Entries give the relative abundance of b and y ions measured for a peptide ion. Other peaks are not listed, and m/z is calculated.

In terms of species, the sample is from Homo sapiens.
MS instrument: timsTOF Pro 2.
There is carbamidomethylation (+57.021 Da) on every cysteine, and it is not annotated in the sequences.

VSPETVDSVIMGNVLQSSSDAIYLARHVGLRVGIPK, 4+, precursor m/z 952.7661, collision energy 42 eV
244.166	26	y2+
413.203	51	b4+
513.340	42	y5+
613.319	54	b6+
728.346	96	b7+
815.378	34	b8+
914.447	25	b9+
1026.589	52	y19++
1027.531	38	b10+
1070.105	81	y20++
1134.135	100	y21++
1190.677	51	y22++
1215.593	11	b12+
1325.743	42	y25++

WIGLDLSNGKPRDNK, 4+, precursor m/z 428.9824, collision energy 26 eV
261.156	55	y2+
300.171	69	b2+
357.192	8	b3+
376.183	55	y3+
379.219	89	y6++
464.752	78	y8++
470.276	51	b4+
508.268	82	y9++
532.284	52	y4+
564.810	69	y10++
585.303	26	b5+
622.323	100	y11++
629.337	60	y5+
707.376	79	y13++
757.432	58	y6+
814.453	64	y7+
928.496	28	y8+
1015.528	64	y9+

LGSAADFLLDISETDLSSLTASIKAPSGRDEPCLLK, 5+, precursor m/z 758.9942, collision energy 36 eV
400.219	32	b5+
515.246	34	b6+
533.312	38	y4+
630.364	24	y5+
636.324	27	y11++
662.314	28	b7+
671.843	100	y12++
735.890	35	y13++
759.407	23	y6+
775.398	20	b8+
792.432	30	y14++
835.948	31	y15++
871.467	36	y16++
888.483	20	b9+
921.991	35	y17++
978.533	34	y18++
1003.509	46	b10+
1022.049	21	y19++
1030.535	34	y8+
1065.565	34	y20++
1087.556	21	y9+
1116.594	18	b11+
1122.107	36	y21++
1179.620	24	y22++
1230.144	20	y23++
1271.641	22	y11+
1338.181	20	y25++
1394.724	26	y26++

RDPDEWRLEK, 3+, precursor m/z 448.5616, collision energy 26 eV
272.135	100	b2+
276.155	56	y2+
366.214	71	y5++
369.188	37	b3+
389.239	60	y3+
430.735	48	y6++
478.223	59	b7++
484.215	47	b4+
534.765	68	b8++
536.775	44	y8++
545.341	38	y4+
599.286	84	b9++
613.258	39	b5+
731.420	85	y5+
799.337	28	b6+
860.462	31	y6+
975.489	21	y7+

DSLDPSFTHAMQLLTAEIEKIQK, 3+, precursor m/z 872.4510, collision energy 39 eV
275.171	64	y2+
316.150	47	b3+
388.255	38	y3+
431.177	75	b4+
444.263	31	y7++
479.782	37	y8++
516.350	30	y4+
528.230	25	b5+
530.306	55	y9++
586.848	30	y10++
615.262	15	b6+
643.390	22	y11++
645.393	46	y5+
665.790	49	b12++
707.419	25	y12++
722.332	55	b13++
758.477	59	y6+
762.330	25	b7+
772.939	31	y13++
778.874	23	b14++
829.398	69	b15++
863.378	28	b8+
864.917	29	b16++
876.987	34	y15++
887.520	88	y7+
927.511	29	y16++
929.438	41	b17++
958.557	50	y8+
1000.437	23	b9+
1001.046	23	y17++
1044.562	36	y18++
1059.604	53	y9+
1071.474	22	b10+
1093.088	100	y19++
1150.601	42	y20++
1171.091	32	b21++
1172.688	31	y10+
1202.515	26	b11+
1207.143	36	y21++
1235.120	31	b22++
1285.773	23	y11+
1330.573	17	b12+
1443.657	24	b13+
1544.872	12	y13+
1556.741	10	b14+

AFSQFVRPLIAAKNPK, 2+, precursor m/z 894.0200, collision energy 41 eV
244.166	95	y2+
306.145	9	b3+
358.208	77	y3+
557.341	100	y5+
951.599	53	y9+
1230.699	81	b11+
1429.831	42	b13+
1543.874	80	b14+